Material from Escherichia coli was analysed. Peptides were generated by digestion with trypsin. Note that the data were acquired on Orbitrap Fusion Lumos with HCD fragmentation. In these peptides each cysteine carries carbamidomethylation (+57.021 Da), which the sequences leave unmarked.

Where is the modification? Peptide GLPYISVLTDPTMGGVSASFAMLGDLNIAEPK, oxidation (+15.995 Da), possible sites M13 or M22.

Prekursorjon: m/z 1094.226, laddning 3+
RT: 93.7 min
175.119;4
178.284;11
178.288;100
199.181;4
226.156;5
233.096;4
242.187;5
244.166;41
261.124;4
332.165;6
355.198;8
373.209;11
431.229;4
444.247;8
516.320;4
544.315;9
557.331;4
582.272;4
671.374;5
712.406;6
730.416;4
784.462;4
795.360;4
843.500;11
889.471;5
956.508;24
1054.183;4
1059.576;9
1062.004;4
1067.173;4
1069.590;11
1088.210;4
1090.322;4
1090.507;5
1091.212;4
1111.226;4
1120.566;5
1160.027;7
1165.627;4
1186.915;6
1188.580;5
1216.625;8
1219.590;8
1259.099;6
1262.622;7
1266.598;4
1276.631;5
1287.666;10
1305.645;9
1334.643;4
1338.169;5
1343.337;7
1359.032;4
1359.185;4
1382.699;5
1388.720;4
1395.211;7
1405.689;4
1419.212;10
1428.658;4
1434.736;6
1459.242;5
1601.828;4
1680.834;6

It is on M22, making the peptide GLPYISVLTDPTMGGVSASFAM[Oxidation]LGDLNIAEPK. The fragment evidence, y11 at 1216.625, y12 at 1287.666 and y13 at 1434.736, agrees with M22 but not with M13.

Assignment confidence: near certain
Peak annotations:
244.166: y2
956.508: y9
1069.590: y10
843.500: b8
373.209: y3
1287.666: y12
1059.576: b10
544.315: b5
1219.590: y24(2+)
355.198: y3-H2O
444.247: y4
1216.625: y11
712.406: b7-H2O
1434.736: y13
332.165: AM[Oxidation]L internal
226.156: y2-H2O
671.374: y6
1388.720: b13
557.331: y5
784.462: y7
516.320: a5
730.416: b7
431.229: b4
1601.828: b16